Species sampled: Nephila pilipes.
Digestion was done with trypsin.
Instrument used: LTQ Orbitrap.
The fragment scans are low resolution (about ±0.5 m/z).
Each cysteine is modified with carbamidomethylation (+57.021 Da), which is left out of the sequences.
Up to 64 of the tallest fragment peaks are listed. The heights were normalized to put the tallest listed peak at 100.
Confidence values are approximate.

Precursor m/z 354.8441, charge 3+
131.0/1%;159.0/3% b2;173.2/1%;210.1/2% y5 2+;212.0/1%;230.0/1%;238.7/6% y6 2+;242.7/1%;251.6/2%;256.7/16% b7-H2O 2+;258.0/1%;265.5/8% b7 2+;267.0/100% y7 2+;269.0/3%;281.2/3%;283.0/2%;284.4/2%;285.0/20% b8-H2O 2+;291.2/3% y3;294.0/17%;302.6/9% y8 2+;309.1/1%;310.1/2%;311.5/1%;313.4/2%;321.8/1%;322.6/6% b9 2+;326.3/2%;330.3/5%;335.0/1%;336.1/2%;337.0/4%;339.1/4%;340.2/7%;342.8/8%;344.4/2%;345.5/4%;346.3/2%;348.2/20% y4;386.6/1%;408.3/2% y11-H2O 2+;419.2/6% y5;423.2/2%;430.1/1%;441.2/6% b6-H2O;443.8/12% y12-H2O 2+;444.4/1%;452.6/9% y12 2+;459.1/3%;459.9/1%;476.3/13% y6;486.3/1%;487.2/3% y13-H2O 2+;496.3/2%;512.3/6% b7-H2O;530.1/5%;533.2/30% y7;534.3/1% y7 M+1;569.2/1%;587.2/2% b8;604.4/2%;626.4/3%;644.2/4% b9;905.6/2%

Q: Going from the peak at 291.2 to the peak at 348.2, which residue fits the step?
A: The difference is 57.0, which corresponds to glycine (G), residue mass 57.0.

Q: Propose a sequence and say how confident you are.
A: ASAGATAGGAGSGK
Confidence: confident, 99%
Lower-ranked matches: none close

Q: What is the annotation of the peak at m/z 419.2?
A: The peak at m/z 419.2 is y5: the last 5 residues (AGSGK), charge 1+.